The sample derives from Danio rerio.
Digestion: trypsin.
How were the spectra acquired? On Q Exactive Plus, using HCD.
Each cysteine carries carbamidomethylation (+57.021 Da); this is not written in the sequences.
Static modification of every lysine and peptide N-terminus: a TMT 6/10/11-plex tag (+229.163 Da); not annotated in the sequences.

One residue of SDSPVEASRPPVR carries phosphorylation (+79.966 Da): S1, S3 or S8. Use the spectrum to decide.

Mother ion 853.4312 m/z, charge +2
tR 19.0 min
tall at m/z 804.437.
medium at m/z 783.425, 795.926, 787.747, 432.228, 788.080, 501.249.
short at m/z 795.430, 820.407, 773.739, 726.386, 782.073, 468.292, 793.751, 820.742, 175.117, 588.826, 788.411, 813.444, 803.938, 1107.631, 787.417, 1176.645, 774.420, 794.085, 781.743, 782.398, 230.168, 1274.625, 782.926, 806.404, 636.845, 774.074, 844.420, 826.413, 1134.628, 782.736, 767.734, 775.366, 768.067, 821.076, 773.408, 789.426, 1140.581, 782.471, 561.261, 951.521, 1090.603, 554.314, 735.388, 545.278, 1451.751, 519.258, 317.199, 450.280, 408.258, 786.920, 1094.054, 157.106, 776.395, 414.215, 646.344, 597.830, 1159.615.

Localized to S3: SDS(+79.97)PVEASRPPVR. Putting the modification on S3 matches b1 at 317.199, b2 at 432.228 and y11 at 1274.625; putting it on S1 does not. With the modification on S3 there is a fit to y10++ at 554.314, y7 at 782.471 and y10 at 1107.631; with it on S8 there is not.

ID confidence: 98%
Peak assignments: y1 at 175.117, y4 at 468.292, y7 at 782.471, y10 at 1107.631, y10++ at 554.314, y11 at 1274.625, b1 at 317.199, b2 at 432.228, y1-H2O at 157.106, y4-H2O at 450.280, y10-NH3 at 1090.603, y11-H3PO4 at 1176.645, y11-H3PO4++ at 588.826, y12-H3PO4++ at 646.344, b2-H2O at 414.215, b3-H3PO4 at 501.249, b6-H3PO4 at 826.413, b9-H3PO4 at 1140.581, p-H3PO4++ at 804.437, p-H2O++ at 844.420, intact tag at 230.168